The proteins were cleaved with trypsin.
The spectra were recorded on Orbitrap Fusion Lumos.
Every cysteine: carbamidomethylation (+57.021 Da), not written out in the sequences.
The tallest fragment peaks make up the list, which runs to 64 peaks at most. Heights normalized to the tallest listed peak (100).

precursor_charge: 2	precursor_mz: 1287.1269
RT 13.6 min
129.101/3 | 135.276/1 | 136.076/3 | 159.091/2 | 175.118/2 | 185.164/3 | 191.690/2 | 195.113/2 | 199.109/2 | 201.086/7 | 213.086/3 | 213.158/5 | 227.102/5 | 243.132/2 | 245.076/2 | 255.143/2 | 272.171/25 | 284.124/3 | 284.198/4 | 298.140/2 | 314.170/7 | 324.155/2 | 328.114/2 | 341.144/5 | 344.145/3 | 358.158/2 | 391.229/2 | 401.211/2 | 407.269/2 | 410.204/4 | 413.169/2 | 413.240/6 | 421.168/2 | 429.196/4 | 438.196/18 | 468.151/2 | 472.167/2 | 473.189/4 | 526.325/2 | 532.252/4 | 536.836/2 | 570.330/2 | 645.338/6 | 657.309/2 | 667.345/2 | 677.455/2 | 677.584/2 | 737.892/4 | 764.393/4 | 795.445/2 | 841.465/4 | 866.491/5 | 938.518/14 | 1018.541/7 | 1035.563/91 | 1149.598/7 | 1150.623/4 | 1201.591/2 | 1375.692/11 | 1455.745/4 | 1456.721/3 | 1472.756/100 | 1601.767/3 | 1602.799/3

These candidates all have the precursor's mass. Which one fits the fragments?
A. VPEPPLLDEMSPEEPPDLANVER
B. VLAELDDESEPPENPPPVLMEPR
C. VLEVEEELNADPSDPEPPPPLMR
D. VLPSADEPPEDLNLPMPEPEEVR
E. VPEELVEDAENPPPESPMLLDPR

It is B, VLAELDDESEPPENPPPVLMEPR. How many b and y ions does each candidate match? 1 for A, 15 for B, 2 for C, 2 for D and 3 for E.

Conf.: 99%
Annotation: 175.118: y1 | 272.171: y2 | 401.211: y3 | 532.252: y4 | 645.338: y5 | 841.465: y7 | 938.518: y8 | 1035.563: y9 | 1149.598: y10 | 1375.692: y12 | 1472.756: y13 | 213.158: b2 | 284.198: b3 | 413.240: b4 | 526.325: b5 | 255.143: y2-NH3 | 1018.541: y9-NH3 | 1455.745: y13-NH3 | 185.164: a2 | 195.113: int(PP) | 199.109: int(EP-CO) | 201.086: int(AE) | 227.102: int(EP) | 243.132: int(EL) | 245.076: int(DE) | 314.170: int(LAE) | 324.155: int(EPP) | 341.144: int(PEN) | 344.145: int(LDD) | 358.158: int(ELD) | 429.196: int(AELD) | 438.196: int(PPEN) | 473.189: int(ELDD) | 667.345: int(PPVLME)